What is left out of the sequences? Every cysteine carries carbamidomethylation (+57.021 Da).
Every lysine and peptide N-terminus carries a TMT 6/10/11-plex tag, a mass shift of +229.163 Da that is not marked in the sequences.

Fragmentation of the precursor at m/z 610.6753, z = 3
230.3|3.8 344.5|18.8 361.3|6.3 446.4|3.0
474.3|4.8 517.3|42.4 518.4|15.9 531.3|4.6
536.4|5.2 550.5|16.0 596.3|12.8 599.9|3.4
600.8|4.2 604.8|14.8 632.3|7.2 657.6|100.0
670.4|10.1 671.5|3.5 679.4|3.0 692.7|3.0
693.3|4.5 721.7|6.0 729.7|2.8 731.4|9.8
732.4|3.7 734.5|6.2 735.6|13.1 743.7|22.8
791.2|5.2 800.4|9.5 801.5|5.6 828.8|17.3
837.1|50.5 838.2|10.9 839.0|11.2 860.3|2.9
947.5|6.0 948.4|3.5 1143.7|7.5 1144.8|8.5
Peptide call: MIGRPVSEVDATLGR 99%
Modified residues: only the fixed ones; Molecular formula: C75[13C]4H137N22[15N]O24S; Monoisotopic mass: 1829.0032 Da; Precursor mass error: +0.5 ppm; Share of listed intensity explained: 68%; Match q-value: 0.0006; Source protein: 3-ketodihydrosphingosine reductase (PAPYR_7502, A0ABQ8UCV7); Protein positions: 281-295; Protein's organism: Paratrimastix pyriformis; Order not shown by the fragments: P5-V6, A11-T12
Fragment matches:
344.5: b4²⁺
361.3: b1
517.3: y5
518.4: y5 isotope
531.3: b3
550.5: b8²⁺
599.9: b9²⁺
604.8: parent-H2O³⁺
632.3: y6
657.6: b10²⁺
679.4: y13²⁺
731.4: y7
732.4: y7 isotope
734.5: b12-H2O²⁺
735.6: y14²⁺
743.7: b12²⁺
800.4: b13²⁺
828.8: b14²⁺
860.3: y8
947.5: y9
948.4: y9 isotope
1143.7: y11

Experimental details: Sample: Paratrimastix pyriformis. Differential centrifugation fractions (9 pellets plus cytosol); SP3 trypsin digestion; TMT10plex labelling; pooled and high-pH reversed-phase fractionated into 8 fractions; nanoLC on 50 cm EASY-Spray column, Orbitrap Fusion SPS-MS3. Recorded for this sample: material: cells; tmt channels: differential centrifugation subcellular fractions (LOPIT). Peptides were produced with trypsin as the protease. The instrument was Orbitrap Fusion, and the fragmentation method was CID. Fragment masses are of low resolution, good to about 0.5 m/z.